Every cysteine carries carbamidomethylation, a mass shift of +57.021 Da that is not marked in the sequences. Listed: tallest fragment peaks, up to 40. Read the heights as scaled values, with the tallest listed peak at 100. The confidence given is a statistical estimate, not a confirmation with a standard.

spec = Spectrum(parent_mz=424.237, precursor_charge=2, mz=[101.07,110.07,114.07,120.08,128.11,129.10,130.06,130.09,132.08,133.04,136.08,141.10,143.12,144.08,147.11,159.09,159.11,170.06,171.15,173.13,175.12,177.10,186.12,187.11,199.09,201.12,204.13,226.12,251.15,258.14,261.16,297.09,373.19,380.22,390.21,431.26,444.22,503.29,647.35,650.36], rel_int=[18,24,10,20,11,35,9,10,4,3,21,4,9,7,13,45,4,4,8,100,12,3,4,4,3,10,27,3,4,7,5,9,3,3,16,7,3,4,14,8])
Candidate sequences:
- TVSGLWGK	confident, 99%
Modifications: none | Formula: C39H62N10O11 | Theoretical neutral mass: 846.4600 Da | Intensity explained: 58% | Bond coverage: 5 of 7 | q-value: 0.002 | Source protein: Hemoglobin subunit beta-2 (P11517) | Location: 11-18 | Species: Rattus norvegicus | Specificity: one end was not made by the enzyme
Fragment ions: a2 (173.13), imm W (159.09), y1-H2O (129.10), y2 (204.13), y3 (390.21), y6 (647.35), y1 (147.11), y1-NH3 (130.09), b2 (201.12), SGL internal (258.14), y2-H2O (186.12), y4 (503.29), y2-NH3 (187.11), y3-NH3 (373.19), SGLW internal (444.22)

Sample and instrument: Sample from Rattus norvegicus. Experimental condition: method: nanoLC-MS/MS, data-dependent acquisition, label-free. The digestion used trypsin.